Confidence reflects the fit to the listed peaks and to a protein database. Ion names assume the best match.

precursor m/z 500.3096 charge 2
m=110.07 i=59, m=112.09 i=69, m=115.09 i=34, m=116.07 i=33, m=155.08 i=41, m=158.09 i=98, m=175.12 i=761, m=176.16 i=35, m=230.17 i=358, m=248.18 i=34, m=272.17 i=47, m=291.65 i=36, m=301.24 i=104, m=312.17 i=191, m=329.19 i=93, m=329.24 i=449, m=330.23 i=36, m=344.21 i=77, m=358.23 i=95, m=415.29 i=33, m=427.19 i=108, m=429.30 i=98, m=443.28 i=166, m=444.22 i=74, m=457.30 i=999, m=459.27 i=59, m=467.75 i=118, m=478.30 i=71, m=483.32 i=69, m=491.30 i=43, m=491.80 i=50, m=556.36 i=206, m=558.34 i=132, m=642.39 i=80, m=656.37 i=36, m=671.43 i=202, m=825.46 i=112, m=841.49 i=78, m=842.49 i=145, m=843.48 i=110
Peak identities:
y1 +R 175.12
y3 +PG 329.19
y6 +TVL 642.39
b1 +(+229.16)-Q 358.23
b2 +T 459.27
b3 +V 558.34
b4 +L 671.43
y1-NH3 158.09
y3-NH3 312.17
a1 330.23
precursor-H2O^2 491.30
precursor-NH3^2 491.80
imm. R-NH3 112.09
tag ion 230.17
Likeliest peptide: (+229.16)-QTVLPGR
Assignment confidence: very high
Formula: C41[13C]4H79N12[15N]O12
Explained intensity: 40%
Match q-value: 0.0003
Protein: Bifunctional protein GlmU (glmU, A0ABX6NH48)
Residues: 464-470
Taxon: Oceanidesulfovibrio marinus
Precursor neutral mass: 998.605 Da
Order taken from the database: P5-G6

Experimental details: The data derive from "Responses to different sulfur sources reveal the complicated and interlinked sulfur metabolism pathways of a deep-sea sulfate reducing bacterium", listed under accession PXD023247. The sample was prepared from Oceanidesulfovibrio marinus. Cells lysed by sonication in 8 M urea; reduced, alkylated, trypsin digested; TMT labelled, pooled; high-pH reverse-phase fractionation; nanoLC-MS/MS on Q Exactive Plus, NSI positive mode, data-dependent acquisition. Recorded for this sample: run type: fraction series; strain: CS1; material: cells. The peptides come from proteins digested with trypsin. The spectra come from Q Exactive Plus, and fragmentation was by HCD.